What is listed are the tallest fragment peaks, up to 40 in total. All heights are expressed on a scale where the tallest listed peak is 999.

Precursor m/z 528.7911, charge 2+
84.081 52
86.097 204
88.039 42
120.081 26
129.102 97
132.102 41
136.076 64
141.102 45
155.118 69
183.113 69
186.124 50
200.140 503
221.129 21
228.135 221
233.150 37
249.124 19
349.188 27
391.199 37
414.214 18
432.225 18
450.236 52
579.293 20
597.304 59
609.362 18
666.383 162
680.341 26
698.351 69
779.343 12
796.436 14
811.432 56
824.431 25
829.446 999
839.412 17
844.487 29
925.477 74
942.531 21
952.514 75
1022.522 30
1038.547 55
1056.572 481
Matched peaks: 829.446 -> y7, 200.140 -> a2, 1056.572 -> parent, 228.135 -> b2, 86.097 -> Imm-L/I, 666.383 -> y6, 925.477 -> b8, 136.076 -> Imm-Y, 811.432 -> y7-H2O, 450.236 -> YGKT internal, 84.081 -> Imm-K-NH3, 186.124 -> GK internal, 132.102 -> y1, 233.150 -> y2, 391.199 -> b3, 349.188 -> YGK internal, 120.081 -> Imm-F, 824.431 -> b7, 942.531 -> y8, 221.129 -> TF-CO internal, 249.124 -> TF internal, 609.362 -> y5, 796.436 -> a7
Putative peptide: NIYGKTFTL
Reliability: very strong, 99%
PTMs: none
Molecular formula: C50H77N11O14
Theoretical neutral mass: 1055.5651 Da
Cleavages seen: 6 of 8
Measured neutral mass: 1055.568 Da

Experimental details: Origin (species): Homo sapiens. Experimental condition: run type: fraction series; strain: SK-N-MC expressing HLA-A*02:01; material: cells; health: Ewing sarcoma; treatment: untreated; extract: HLA class I peptides (bb7.2 immunoprecipitation); fraction: 4. Take into account that no protease digestion was applied to these peptides. Measured on Orbitrap Fusion.